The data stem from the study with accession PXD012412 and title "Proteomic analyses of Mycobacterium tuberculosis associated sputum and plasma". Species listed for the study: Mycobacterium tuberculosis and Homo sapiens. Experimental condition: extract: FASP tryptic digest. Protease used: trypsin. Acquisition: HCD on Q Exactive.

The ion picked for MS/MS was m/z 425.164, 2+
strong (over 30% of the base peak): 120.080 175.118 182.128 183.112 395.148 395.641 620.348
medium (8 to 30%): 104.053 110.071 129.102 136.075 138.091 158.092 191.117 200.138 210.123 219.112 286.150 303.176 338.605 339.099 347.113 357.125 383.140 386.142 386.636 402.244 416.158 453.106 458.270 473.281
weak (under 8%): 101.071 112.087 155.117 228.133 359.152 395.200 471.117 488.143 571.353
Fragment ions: nothing assigned
Matches: no reliable match
Neutral mass: 848.313 Da